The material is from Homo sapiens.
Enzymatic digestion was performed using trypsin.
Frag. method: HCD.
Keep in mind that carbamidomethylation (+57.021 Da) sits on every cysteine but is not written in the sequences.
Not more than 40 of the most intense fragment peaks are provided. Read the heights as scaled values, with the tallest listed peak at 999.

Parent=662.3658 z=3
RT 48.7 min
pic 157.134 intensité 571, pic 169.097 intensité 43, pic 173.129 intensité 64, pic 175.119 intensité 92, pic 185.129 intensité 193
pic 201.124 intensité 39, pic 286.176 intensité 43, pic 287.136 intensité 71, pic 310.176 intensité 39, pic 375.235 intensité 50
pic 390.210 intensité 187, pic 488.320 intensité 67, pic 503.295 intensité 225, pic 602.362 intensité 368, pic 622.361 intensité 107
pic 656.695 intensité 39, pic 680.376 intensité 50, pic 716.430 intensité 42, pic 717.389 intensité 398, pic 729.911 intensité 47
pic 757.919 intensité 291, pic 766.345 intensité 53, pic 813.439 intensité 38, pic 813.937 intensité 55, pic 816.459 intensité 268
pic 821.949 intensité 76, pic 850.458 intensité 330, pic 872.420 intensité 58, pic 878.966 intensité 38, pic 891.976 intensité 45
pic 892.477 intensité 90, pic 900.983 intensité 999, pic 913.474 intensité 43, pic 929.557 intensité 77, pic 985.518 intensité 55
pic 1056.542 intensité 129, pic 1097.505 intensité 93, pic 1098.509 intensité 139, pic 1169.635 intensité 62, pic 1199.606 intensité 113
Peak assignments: 175.12 (y1+), 390.21 (y3+), 503.30 (y4+), 602.36 (y5+), 717.39 (y6+), 816.46 (y7+), 622.36 (y11++), 757.92 (y14++), 821.95 (y15++), 850.46 (y16++), 900.98 (y17++), 185.13 (b2+), 286.18 (b3+), 1056.54 (b11+), 1169.64 (b12+), 813.44 (y15-NH3++), 891.98 (y17-H2O++), 892.48 (y17-NH3++), 157.13 (a2+), 656.70 (parent-NH3+++), 287.14 (int. TGQ), 813.94 (y15-NH3++ M+1)
Top candidate: AITGQGVDRSAIVDVLTNR (almost certain)
PTMs: none | Calculated mass: 1984.0702 Da | Precursor error: +2.7 ppm | Bond coverage: 12 of 18 | Protein: Annexin A9 (ANXA9, O76027) | Residues: 53-71 | Protein's organism: Homo sapiens | Neutral mass: 1984.076 Da